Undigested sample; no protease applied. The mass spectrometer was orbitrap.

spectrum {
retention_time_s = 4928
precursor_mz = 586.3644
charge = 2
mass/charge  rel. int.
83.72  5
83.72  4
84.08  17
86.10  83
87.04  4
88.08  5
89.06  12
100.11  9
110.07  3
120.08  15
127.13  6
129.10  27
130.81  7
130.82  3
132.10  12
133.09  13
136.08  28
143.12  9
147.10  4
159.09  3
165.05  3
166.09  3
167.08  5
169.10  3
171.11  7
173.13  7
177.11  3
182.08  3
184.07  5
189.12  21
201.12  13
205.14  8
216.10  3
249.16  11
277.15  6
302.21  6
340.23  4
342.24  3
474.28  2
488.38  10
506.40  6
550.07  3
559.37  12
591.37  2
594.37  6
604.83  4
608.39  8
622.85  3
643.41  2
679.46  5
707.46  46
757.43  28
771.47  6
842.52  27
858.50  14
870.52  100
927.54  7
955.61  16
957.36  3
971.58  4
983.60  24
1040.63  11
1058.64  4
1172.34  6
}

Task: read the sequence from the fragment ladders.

The precursor is at m/z 586.3644, its charge is 2+, and its neutral mass is 1170.714 Da.

y series, C-terminal end first, starting from the mass of water plus a proton (19.018):
y1 132.10: +113.08 = L/I
y2 189.12: +57.02 = G
y3 302.21: +113.09 = L/I
y(n) 1058.64: +756.43 = a gap, not read here
Last y -> MH+ (whole peptide): 113.08 = L/I

For the b series, read from the N-terminus and start from a proton (1.007):
b(n) 608.39: +607.38 = a gap, not read here
b(n) 707.46: +99.07 = V
b(n) 870.52: +163.06 = Y
b(n) 983.60: +113.08 = L/I
b(n) 1040.63: +57.03 = G
The gap from the last b ion to the whole peptide (MH+, less water) is 113.08, which corresponds to L/I

The complement of y 1058.64 lies 494.30 from b 608.39: a gap, not read here

The steps fix L{494.30}VYLGL, where a mass stands for residues that they leave open. L stands for leucine or isoleucine, which have the same mass.

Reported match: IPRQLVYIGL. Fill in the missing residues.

The gap of 494.30 is PRQL, calculated 494.297.
The whole peptide comes to 1170.712 Da, against 1170.714 measured.

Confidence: 0.99
Explained peaks:
870.52  b(7)
86.10  imm. L/I
707.46  b(6)
136.08  imm. Y
757.43  internal PRQLVY
842.52  a(7)
983.60  b(8)
189.12  y(2)
955.61  a(8)
132.10  y(1)
1040.63  b(9)
249.16  internal YI-CO
608.39  b(5)
171.11  y(2)-H2O
302.21  y(3)
594.37  internal PRQLV
277.15  internal YI
679.46  a(6)
1058.64  y(9)